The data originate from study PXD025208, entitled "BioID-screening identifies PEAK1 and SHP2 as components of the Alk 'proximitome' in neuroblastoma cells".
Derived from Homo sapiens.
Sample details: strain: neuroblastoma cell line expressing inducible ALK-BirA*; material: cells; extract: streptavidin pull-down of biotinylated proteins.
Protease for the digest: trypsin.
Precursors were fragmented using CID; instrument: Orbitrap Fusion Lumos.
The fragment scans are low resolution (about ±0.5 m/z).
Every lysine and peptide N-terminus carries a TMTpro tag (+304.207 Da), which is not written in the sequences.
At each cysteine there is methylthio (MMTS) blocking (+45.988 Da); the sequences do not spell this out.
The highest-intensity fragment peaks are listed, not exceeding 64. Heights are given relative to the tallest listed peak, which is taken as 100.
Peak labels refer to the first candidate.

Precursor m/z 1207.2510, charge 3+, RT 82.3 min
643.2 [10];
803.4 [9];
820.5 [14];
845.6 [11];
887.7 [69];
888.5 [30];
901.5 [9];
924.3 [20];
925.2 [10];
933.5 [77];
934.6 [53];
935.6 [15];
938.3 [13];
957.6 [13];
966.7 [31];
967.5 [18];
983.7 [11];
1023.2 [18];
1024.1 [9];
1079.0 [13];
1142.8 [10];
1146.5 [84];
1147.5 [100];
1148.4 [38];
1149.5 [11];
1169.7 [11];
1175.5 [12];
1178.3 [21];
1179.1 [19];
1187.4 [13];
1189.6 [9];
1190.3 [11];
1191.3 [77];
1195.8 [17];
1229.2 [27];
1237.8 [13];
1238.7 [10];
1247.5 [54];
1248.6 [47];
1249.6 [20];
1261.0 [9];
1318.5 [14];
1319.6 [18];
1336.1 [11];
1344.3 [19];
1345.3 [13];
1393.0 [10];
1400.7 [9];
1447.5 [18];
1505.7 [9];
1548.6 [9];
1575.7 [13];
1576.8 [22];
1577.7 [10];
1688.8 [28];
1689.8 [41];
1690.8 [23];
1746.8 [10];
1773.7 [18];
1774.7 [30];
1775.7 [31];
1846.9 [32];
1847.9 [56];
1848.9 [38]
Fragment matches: 803.4 y6+, 1146.5 y9+, 1247.5 y10+, 1318.5 y11+, 1773.7 y16+, 887.7 y16++, 938.3 y17++, 966.7 y18++, 1023.2 y19++, 1344.3 y25++, 1400.7 y26++, 820.5 b5+, 933.5 b6+, 1575.7 b12+, 1688.8 b13+, 1846.9 b15+, 924.3 b15++, 1187.4 b21++, 1237.8 b22++, 934.6 b6+ isotope, 1248.6 y10+ isotope
Call: VSLTDIPTEDEALGTPETGAATPMDWQEQGR (confidence 0.90)
PTMs: only the fixed ones | Elemental formula: C148[13C]7H244N38[15N]2O57S | Matched intensity: 42% | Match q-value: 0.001